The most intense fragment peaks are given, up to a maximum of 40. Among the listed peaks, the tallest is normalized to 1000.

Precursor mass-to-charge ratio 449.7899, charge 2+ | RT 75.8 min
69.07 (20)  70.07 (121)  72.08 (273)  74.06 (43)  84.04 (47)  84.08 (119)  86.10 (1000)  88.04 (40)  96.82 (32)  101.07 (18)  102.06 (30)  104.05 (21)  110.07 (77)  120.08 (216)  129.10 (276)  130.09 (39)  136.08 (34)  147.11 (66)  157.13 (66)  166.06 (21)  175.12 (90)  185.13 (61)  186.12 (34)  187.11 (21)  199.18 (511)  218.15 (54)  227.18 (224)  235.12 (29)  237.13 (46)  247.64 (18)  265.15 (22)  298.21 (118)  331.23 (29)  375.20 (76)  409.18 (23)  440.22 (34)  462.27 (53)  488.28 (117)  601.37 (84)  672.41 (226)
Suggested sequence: LLALLAER
Est. probability: 99%
PTMs: none; Elemental formula: C41H75N11O11; Precursor mass error: +0.6 ppm; Share of listed intensity explained: 60%; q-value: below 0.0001; Protein's organism: Escherichia coli; Precursor neutral mass: 897.565 Da; Order taken from the database: A6-E7
Fragment annotation: imm. E-H2O (84.04), imm. L/I (86.10), imm. E (102.06), internal LA-CO (157.13), y1 (175.12), internal LA (185.13), a2 (199.18), b2 (227.18), b3 (298.21), y3 (375.20), y4 (488.28), y5 (601.37), y6 (672.41)

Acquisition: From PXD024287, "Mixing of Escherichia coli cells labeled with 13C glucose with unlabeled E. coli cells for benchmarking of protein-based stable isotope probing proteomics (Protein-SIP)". The sample originates from Escherichia coli. The sample: strain: K-12; material: cell pellet; medium: M9 minimal medium with glucose. Proteolysis was carried out with trypsin. Recorded with HCD fragmentation (instrument: Q Exactive Plus).